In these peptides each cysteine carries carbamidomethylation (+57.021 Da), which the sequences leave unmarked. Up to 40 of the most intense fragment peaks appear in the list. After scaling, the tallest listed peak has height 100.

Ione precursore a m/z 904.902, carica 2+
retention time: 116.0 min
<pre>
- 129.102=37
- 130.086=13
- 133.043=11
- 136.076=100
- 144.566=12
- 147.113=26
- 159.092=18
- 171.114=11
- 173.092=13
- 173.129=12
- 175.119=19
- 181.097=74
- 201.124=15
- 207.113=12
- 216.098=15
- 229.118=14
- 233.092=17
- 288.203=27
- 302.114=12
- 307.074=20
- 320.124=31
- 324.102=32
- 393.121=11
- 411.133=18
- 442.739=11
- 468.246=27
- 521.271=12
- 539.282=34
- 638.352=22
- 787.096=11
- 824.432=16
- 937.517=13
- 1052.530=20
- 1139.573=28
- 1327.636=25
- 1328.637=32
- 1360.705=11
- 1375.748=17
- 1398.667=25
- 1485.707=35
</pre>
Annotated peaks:
* 147.113 = y1
* 468.246 = y4
* 539.282 = y5
* 638.352 = y6
* 824.432 = y7
* 937.517 = y8
* 1139.573 = y10
* 1327.636 = y12
* 1398.667 = y13
* 1485.707 = y14
* 324.102 = b2
* 411.133 = b3
* 129.102 = y1-H2O
* 130.086 = y1-NH3
* 521.271 = y5-H2O
* 393.121 = b3-H2O
* 171.114 = internal-VA
* 201.124 = internal-DL-CO
* 216.098 = internal-SAG
* 229.118 = internal-DL
* 133.043 = immonium C(cam)
* 136.076 = immonium Y
* 159.092 = immonium W
* 1328.637 = y12 iso1
Candidate sequences:
1. YCSAGMSDLWVASSFK (firm, 99%)
Monoisotopic mass: 1807.7909 Da
Bonds covered: 10 of 15
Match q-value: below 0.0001
Measured neutral mass: 1807.789 Da
Order taken from the database: Y1-C2, G5-M6, S7-D8, S13-F15

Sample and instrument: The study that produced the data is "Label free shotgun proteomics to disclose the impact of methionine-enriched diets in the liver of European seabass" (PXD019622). The sample was obtained from Dicentrarchus labrax. Experimental condition: material: liver; time: 85 days of feeding. The proteins had been digested by trypsin. The mass spectrometer used for acquisition was Q Exactive.